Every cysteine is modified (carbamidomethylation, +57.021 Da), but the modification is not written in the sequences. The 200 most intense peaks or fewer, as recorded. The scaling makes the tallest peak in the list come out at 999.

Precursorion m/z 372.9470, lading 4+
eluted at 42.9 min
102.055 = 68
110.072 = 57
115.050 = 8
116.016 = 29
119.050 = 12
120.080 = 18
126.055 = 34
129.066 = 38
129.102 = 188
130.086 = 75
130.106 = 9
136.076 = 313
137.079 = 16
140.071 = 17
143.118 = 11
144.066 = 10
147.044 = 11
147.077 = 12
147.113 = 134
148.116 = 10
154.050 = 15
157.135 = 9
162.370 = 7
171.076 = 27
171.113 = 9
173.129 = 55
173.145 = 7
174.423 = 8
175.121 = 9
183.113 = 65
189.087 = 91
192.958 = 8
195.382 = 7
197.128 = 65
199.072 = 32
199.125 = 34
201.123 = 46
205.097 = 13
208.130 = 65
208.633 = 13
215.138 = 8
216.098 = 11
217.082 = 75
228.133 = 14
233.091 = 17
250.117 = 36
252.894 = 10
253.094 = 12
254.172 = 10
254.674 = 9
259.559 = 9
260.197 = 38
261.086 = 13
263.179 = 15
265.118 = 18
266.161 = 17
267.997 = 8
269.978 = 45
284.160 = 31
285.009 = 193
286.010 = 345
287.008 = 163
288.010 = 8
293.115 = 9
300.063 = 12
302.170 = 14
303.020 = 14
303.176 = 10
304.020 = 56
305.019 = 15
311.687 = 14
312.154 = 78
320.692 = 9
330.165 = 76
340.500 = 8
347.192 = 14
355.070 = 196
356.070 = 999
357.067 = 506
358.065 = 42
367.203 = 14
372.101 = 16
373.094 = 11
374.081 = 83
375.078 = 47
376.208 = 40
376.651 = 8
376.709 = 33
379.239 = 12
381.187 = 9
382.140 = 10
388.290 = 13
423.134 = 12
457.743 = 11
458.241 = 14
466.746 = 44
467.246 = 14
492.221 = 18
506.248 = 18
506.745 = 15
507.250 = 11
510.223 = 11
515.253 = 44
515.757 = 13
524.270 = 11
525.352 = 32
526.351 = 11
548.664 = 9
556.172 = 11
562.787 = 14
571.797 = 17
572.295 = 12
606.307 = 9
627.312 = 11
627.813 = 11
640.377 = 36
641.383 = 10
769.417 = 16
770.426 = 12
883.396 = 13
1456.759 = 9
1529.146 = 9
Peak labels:
ion	m/z
y1 +K	147.113
y2 +L	260.197
y3 +K	388.290
y4 +H	525.352
y4++	263.179
y5 +D	640.377
y5++	320.692
y6 +E	769.417
y7++ +Y	466.746
b2 +LS	201.123
b3 +E	330.165
y1-H2O	129.102
y1-NH3	130.086
y5-H2O++	311.687
y6-H2O++	376.208
y7-H2O++	457.743
y8-NH3++	515.253
y9-NH3++	571.797
b2-H2O	183.113
b3-H2O	312.154
a2	173.129
a3	302.170
internal-DHK	381.187
imm. E	102.055
imm. H	110.072
imm. Y	136.076
y1-H2O iso1	130.106
imm. Y iso1	137.079
y1 iso1	148.116
y6-H2O++ iso1	376.709
y7++ iso1	467.246
y8-NH3++ iso1	515.757
y4 iso1	526.351
y9-NH3++ iso1	572.295
y5 iso1	641.383
y6 iso1	770.426
Candidates:
- LSEINYEDHKLK: very strong, 99%
Theoretical neutral mass: 1487.7620 Da
Mass error: -2.1 ppm
Backbone bonds with an ion: 9 of 11
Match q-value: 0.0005
Precursor neutral mass: 1487.759 Da

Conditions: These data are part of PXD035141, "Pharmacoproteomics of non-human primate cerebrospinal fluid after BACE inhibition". The analysed material came from Macaca mulatta. Experimental condition: material: cerebrospinal fluid. Proteins were subjected to digestion with trypsin. MS2 spectra: HCD, acquired on Q Exactive.